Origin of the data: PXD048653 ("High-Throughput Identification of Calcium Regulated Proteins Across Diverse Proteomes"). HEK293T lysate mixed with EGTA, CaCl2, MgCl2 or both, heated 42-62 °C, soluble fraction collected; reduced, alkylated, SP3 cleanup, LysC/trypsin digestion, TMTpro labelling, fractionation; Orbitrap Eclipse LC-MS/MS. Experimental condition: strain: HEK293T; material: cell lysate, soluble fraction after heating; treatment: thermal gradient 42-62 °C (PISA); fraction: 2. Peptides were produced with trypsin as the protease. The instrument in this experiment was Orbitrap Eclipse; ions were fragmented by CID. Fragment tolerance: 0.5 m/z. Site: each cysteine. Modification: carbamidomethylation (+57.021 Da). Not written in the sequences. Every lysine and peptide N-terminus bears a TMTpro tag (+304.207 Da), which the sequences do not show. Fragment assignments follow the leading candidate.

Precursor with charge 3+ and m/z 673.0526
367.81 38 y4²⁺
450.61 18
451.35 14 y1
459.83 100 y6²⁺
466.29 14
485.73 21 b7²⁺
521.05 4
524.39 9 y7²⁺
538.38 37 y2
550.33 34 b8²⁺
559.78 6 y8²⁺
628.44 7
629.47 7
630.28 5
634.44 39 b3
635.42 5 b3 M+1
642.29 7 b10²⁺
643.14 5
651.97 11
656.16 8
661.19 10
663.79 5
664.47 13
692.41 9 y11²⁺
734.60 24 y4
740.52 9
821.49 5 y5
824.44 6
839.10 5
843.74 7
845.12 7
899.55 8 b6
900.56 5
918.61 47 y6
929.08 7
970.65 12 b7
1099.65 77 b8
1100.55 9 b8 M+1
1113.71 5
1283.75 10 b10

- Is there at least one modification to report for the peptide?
  No, none to report.

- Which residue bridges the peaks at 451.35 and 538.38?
  The spacing of 87.03 matches serine (S), whose residue mass is 87.03.

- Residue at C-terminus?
  The residue is lysine (K).

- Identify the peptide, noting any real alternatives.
  ESLPPAAEPSPVSK
Assignment confidence: 99%

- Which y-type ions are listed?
  y1, y2, y4, y5, y6, y7, y8 and y11.

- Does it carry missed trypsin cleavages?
  None were missed.

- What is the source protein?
  p21-activated protein kinase-interacting protein 1 (PAK1IP1, Q9NWT1), residues 311 to 324.

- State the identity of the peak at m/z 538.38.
  m/z 538.38: y2, the last 2 residues (SK), charge 1+.